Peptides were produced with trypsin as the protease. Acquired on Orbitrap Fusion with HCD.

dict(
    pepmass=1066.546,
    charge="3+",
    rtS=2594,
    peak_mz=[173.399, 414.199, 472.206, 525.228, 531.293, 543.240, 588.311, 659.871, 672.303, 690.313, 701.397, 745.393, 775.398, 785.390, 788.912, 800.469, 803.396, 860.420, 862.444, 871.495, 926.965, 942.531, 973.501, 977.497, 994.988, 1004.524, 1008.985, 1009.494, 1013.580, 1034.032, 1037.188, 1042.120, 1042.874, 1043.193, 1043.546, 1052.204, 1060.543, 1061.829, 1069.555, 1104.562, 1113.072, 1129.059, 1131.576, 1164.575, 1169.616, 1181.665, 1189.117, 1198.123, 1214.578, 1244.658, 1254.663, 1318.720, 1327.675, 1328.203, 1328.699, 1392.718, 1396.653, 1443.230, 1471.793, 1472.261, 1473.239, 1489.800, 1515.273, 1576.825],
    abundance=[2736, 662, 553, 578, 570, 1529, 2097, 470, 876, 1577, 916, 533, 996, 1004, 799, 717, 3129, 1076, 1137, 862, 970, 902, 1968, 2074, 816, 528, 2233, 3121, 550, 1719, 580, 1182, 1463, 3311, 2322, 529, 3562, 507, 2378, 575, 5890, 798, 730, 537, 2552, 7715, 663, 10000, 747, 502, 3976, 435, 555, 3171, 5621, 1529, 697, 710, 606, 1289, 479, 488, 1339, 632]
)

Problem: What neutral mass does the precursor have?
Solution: 3196.616 Da, where the mass equals 3 times (m/z − 1.00728).

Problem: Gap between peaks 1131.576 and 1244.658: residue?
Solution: Difference 113.082, in line with leucine or isoleucine (L/I) (residue mass 113.084).

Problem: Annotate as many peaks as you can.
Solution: 531.293 = y5+, 588.311 = y6+, 701.397 = y7+, 800.469 = y8+, 871.495 = y9+, 942.531 = y10+, 1013.580 = y11+, 1181.665 = y13+, 1318.720 = y14+, 659.871 = y14++, 1489.800 = y17+, 745.393 = y17++, 1576.825 = y18+, 788.912 = y18++, 862.444 = y19++, 926.965 = y20++, 977.497 = y21++, 1034.032 = y22++, 1069.555 = y23++, 1113.072 = y24++, 1169.616 = y25++, 1198.123 = y26++, 1254.663 = y27++, 1328.203 = y28++, 1392.718 = y29++, 1443.230 = y30++, 1515.273 = y32++, 1042.874 = y33+++, 414.199 = b5+, 543.240 = b6+, 690.313 = b7+, 803.396 = b8+, 860.420 = b9+, 973.501 = b10+, 1060.543 = b11+, 1131.576 = b12+, 1244.658 = b13+, 1008.985 = b21++, 1471.793 = y17-H2O+, 1104.562 = y24-NH3++, 1189.117 = y26-H2O++, 525.228 = b6-H2O+, 672.303 = b7-H2O+, 785.390 = b8-H2O+, 1327.675 = b14-H2O+, 775.398 = a8+, 472.206 = PSGTE internal, 1009.494 = b21++ 13C, 1328.699 = y28++ 13C

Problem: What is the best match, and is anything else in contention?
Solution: APSGTEFLGLSALTEFSGGGHPAAAAVIGPTTGR (prob. 0.99)